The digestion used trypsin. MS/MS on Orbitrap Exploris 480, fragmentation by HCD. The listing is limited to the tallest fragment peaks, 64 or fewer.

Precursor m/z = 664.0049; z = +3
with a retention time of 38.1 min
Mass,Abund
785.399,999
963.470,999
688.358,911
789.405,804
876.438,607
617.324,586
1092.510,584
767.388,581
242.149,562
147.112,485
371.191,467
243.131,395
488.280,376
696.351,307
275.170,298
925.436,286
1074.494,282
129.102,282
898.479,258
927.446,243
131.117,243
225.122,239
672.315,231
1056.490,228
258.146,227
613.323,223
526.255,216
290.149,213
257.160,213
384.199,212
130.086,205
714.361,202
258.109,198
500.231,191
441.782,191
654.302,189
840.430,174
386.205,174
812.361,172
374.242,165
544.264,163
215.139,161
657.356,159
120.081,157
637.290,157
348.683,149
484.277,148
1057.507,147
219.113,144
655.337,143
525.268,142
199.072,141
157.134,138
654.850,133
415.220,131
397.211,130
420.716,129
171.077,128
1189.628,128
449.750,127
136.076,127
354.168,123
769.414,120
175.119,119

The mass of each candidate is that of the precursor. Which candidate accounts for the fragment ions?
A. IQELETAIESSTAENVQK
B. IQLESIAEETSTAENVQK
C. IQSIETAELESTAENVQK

A, i.e. IQELETAIESSTAENVQK. Per candidate, the matched b and y ions number 16 for A, 10 for B and 9 for C.

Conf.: 99%
Fragment assignments:
- 129.10: y1-H2O
- 130.09: y1-NH3
- 147.11: y1
- 215.14: int. EL-CO
- 225.12: b2-NH3
- 242.15: b2
- 243.13: int. EL
- 257.16: y2-H2O
- 258.11: int. QE
- 258.15: y2-NH3
- 275.17: y2
- 354.17: b3-NH3
- 371.19: b3
- 374.24: y3
- 386.21: y7-H2O^2+
- 415.22: int. LETA
- 484.28: b4
- 488.28: y4
- 500.23: int. QELE
- 617.32: y5
- 688.36: y6
- 696.35: b6-H2O
- 714.36: b6
- 767.39: b7-H2O
- 785.40: b7
- 789.41: y7
- 876.44: y8
- 898.48: b8
- 963.47: y9
- 1074.49: y10-H2O
- 1092.51: y10